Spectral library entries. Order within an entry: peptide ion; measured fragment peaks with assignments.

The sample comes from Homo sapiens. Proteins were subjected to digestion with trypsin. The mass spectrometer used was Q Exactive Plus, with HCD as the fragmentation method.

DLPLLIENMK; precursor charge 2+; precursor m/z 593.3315
101.071(5)
102.056(11) (immonium E)
104.053(5) (immonium M)
110.071(20)
120.081(100)
129.102(17) (y1-H2O)
130.086(9) (y1-NH3)
133.008(2)
136.076(25)
141.102(3)
143.118(25)
147.112(23) (y1)
154.677(2)
159.092(3)
164.510(3)
171.113(6)
172.116(12)
175.119(12)
177.460(2)
183.113(3)
183.149(37)
185.165(4)
187.107(2)
191.117(8)
199.180(5)
201.123(78) (a2)
211.144(30)
213.159(2)
217.137(28)
219.113(4)
229.118(30) (b2)
239.095(10)
244.165(29)
245.128(3)
251.150(10)
285.009(20)
324.228(10) (internal LPL)
326.171(3) (b3)
342.202(5)
355.070(48)
379.209(6)
392.194(5) (y3)
417.247(3)
423.258(3)
427.970(3)
439.356(3)
479.274(17) (y8++)
521.238(10) (y4)
634.322(18) (y5)
642.419(5)
643.419(11)
653.317(3)
660.382(4)
675.330(10)
744.461(10)
746.376(5)
747.404(42) (y6)
768.747(3)
843.536(12)
860.484(15) (y7)
867.459(11)
957.535(13) (y8)
1014.526(4)
1179.185(4)
Confidence: confident, 99%

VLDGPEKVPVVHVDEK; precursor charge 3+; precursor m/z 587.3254
101.071(9)
102.056(8) (immonium E)
110.072(31) (immonium H)
120.081(24)
129.102(50) (y1-H2O)
130.087(15) (y1-NH3)
136.076(17)
147.113(29) (y1)
159.113(19)
169.133(8) (internal VP-CO)
173.092(15)
173.128(10)
175.119(22)
185.165(100) (a2)
187.144(8)
197.129(11) (internal VP)
201.123(13)
213.160(26) (b2)
215.139(19)
226.118(9)
227.102(14) (internal PE)
237.133(11) (internal VH)
243.134(12)
245.077(16) (internal DE)
258.144(30) (y2-H2O)
272.135(11)
276.156(28) (y2)
317.217(9)
352.161(11) (internal HVD)
355.196(10) (internal PEK)
391.182(17) (y3)
399.151(9) (internal DGPE)
414.743(13)
415.245(23)
422.169(8)
444.696(9)
478.263(10) (y13+++)
490.249(14) (y4)
501.238(9)
511.290(19) (y9++)
554.302(10) (y15+++)
579.319(10)
602.362(11)
626.315(22)
627.314(30) (y5)
647.356(8)
688.379(9) (y12++)
716.892(14) (y13++)
726.379(17) (y6)
739.407(15) (b7)
742.904(15) (b14++)
774.404(36) (y14++)
827.471(8)
828.469(15)
829.479(27)
830.946(14) (y15++)
838.464(13) (b8)
888.383(23)
922.498(61) (y8)
961.480(9)
986.483(8)
1001.477(9)
1021.563(11) (y9)
1034.572(10) (b10)
Confidence: confident, 99%

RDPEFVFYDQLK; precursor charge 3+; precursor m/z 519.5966
101.071(6) (immonium Q)
110.072(8)
120.081(82) (immonium F)
129.066(6)
129.102(15) (y1-H2O)
130.065(5)
130.086(7) (y1-NH3)
136.075(23) (immonium Y)
143.118(3)
147.113(15) (y1)
149.045(15)
159.092(11)
167.055(27)
175.119(10)
177.103(15)
183.149(10)
185.165(8)
199.071(5)
199.180(14)
200.139(5)
205.097(14)
211.144(7)
213.160(3)
216.097(14)
219.149(5)
223.064(5)
227.175(4)
239.095(8)
251.102(15)
255.146(6)
260.196(5) (y2)
272.135(7) (b2)
281.050(14)
283.143(7)
299.061(100)
318.180(12)
344.976(18)
359.027(14)
406.747(11)
407.153(3) (internal YDQ)
415.036(22)
440.797(12)
470.235(5) (a4)
492.256(13)
498.230(27) (b4)
503.284(9) (y4)
522.223(7)
607.282(29)
617.305(8) (a5)
630.403(5)
637.247(9)
645.299(34) (b5)
656.862(5)
666.341(17) (y5)
670.448(11)
716.366(6) (a6)
720.366(24)
744.365(11) (b6)
759.442(6)
812.485(5)
813.409(20) (y6)
823.329(15)
825.450(7)
920.345(5)
Confidence: confident, 99%